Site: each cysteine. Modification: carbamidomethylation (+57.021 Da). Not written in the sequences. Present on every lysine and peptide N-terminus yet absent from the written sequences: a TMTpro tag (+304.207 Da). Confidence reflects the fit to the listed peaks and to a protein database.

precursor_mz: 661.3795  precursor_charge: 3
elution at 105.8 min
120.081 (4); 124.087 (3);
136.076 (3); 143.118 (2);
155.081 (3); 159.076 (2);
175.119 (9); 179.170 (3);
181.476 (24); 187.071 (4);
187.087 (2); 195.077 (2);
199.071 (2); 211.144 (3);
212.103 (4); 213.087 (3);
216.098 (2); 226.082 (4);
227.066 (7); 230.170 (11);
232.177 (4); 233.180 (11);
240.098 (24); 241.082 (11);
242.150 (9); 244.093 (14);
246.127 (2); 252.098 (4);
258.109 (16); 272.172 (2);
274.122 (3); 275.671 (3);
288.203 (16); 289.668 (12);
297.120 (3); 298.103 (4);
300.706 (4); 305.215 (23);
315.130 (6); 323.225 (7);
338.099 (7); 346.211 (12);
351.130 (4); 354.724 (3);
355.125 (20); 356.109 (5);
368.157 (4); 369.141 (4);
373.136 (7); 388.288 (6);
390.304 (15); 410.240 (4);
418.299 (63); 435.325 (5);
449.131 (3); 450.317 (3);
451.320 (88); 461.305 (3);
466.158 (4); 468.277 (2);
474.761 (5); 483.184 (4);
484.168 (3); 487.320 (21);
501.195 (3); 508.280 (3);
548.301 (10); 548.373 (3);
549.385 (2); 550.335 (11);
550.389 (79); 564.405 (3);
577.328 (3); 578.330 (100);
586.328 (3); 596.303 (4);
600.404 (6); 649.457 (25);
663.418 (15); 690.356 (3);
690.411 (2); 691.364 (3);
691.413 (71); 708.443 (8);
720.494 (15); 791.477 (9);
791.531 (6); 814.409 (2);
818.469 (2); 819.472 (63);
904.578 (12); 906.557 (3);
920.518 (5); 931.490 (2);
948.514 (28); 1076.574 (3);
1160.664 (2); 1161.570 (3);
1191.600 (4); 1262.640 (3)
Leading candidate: LCLQEQDAAVVK - 99%
Mods: only the fixed ones | Formula: C74[13C]14H150N18[15N]4O26S | Intensity explained: 68% | Cleavages seen: 11 of 11 | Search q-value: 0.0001 | Protein's organism: Mus musculus | Precursor neutral mass: 1981.117 Da | Order not shown by the fragments: none
Peak annotations: DA-CO internal = 159.076 | DA internal = 187.071 | QD-CO internal = 216.098 | QE-H2O internal = 240.098 | LQ internal = 242.150 | QD internal = 244.093 | CL-CO internal = 246.127 | QE internal = 258.109 | CL internal = 274.122 | tag ion = 305.215 | QDA internal = 315.130 | EQD-H2O internal = 355.125 | EQD internal = 373.136 | a1 = 390.304 | b1 = 418.299 | y1 = 451.320 | QEQD internal = 501.195 | a2 = 550.335 | y2 = 550.389 | b2 = 578.330 | y3 = 649.457 | a3 = 663.418 | b3 = 691.413 | y4 = 720.494 | a4 = 791.477 | y5 = 791.531 | b4 = 819.472 | y6 = 906.557 | a5 = 920.518 | b5-NH3 = 931.490 | b5 = 948.514 | b6 = 1076.574 | b7 = 1191.600 | b8 = 1262.640

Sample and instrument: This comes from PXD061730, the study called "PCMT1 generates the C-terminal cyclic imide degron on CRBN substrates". The study's record names Homo sapiens and Mus musculus. Recorded for this sample: run type: fraction series; material: hippocampus; tmt channels: wild type and Crbn knockout mice (4 each); fraction: 7. The peptides come from proteins digested with trypsin. Fragment spectra were generated by HCD and measured on Orbitrap Eclipse.